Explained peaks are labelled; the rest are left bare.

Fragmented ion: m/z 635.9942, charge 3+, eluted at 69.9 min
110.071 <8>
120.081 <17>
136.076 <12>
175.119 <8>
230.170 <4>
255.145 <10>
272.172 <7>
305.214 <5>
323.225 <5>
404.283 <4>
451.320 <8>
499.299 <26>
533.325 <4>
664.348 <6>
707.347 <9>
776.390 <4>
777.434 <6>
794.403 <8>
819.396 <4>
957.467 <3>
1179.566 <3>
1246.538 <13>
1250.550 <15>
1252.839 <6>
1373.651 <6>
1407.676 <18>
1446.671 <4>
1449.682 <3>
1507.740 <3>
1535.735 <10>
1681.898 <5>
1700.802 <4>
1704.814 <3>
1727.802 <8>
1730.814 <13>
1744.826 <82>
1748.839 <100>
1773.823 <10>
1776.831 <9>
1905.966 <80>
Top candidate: none found

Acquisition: The analysed material came from Rattus norvegicus. Sample details: material: hippocampus; time: aged (70 weeks old at start); tmt mix: ethanol gavage and water gavage rats; fraction: 22. Proteolytic enzyme: trypsin. The mass spectrometer was Q Exactive HF.